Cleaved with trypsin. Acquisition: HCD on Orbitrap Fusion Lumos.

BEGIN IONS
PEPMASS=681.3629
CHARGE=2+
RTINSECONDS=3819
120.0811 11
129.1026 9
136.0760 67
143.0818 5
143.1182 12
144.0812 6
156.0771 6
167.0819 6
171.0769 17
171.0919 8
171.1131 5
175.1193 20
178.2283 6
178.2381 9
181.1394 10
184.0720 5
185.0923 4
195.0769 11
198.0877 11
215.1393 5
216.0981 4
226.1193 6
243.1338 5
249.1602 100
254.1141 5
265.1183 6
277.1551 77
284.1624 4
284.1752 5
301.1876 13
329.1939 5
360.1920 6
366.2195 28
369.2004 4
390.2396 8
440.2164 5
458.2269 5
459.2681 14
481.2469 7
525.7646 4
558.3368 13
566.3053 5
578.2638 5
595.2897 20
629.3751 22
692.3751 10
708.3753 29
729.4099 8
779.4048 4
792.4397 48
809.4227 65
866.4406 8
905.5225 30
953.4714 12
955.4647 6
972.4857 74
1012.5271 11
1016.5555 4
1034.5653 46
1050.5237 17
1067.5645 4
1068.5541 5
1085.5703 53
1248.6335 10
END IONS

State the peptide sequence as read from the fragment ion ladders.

The precursor, m/z 681.3629 with charge state 2+, has neutral mass 1360.711 Da.

y ions: C-terminus first, starting mass water plus a proton (19.018):
y1 181.1394: +162.1216 = R(+6.02)
y3 366.2195: +185.0801 = possibly A + N, or G + Q (order not shown)
y4 481.2469: +115.0274 = D
y5 595.2897: +114.0428 = N
y6 708.3753: +113.0856 = L/I
y7 809.4227: +101.0474 = T
y8 972.4857: +163.0630 = Y
y9 1085.5703: +113.0846 = L/I
y10 1248.6335: +163.0632 = Y
Taking the last y ion from MH+ leaves 113.09 = L/I

b ladder, starting at 1.007 for a proton, read from the N-terminus:
b2 277.1551: +276.1478 = possibly L/I + Y (order not shown)
b3 390.2396: +113.0845 = L/I

That gives LYLYTLND<gap 185.0801>R[Label:13C(6)]; these steps do not settle the rest. I and L are not distinguished.

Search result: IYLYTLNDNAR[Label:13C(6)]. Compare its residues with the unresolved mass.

- NA: calculated 185.080, observed 185.0801
Peptide mass: 1360.708 Da (calculated).

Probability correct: 99%
Interpreted peaks:
m/z 136.08: immonium Y
m/z 181.14: y1
m/z 215.14: internal TL
m/z 249.16: a2
m/z 265.12: internal YT
m/z 277.16: b2
m/z 366.22: y3
m/z 390.24: b3
m/z 440.22: internal YLY
m/z 481.25: y4
m/z 578.26: y5-NH3
m/z 595.29: y5
m/z 708.38: y6
m/z 809.42: y7
m/z 955.46: y8-NH3
m/z 972.49: y8
m/z 1067.56: y9-H2O
m/z 1085.57: y9
m/z 1248.63: y10